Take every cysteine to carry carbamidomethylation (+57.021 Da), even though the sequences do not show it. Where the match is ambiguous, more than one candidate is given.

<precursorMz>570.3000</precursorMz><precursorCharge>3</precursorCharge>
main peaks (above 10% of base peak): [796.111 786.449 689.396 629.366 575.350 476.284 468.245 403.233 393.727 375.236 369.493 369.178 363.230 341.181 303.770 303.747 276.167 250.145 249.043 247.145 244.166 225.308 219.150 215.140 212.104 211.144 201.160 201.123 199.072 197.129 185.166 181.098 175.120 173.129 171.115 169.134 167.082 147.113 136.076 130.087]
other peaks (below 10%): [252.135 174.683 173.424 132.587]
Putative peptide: DGPVVADPTAPNVTVTR (near certain, 99%)
Mods: none | Theoretical neutral mass: 1707.8792 Da | Matched intensity: 30% | Bond coverage: 9 of 16 | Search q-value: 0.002 | Protein match: Rho GDP dissociation inhibitor beta (ARHGDIB, A0A9L0TM36) | Residues: 65-81 | Protein's organism: Equus caballus | Termini: one end was not made by the enzyme | Residues whose order the peaks leave open: D1-V4, A6-A10
Annotation: y1 (175.120) | y2 (276.167) | a4 (341.181) | b4 (369.178) | y3 (375.236) | y7^2 (393.727) | b5 (468.245) | y4 (476.284) | y5 (575.350) | y6 (689.396) | y7 (786.449)

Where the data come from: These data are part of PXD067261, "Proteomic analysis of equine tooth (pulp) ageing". Sample origin: Equus caballus. The sample: material: dental pulp of cheek tooth; extract: guanidine hydrochloride extract. The sample was digested using trypsin. Instrument | Q Exactive HF.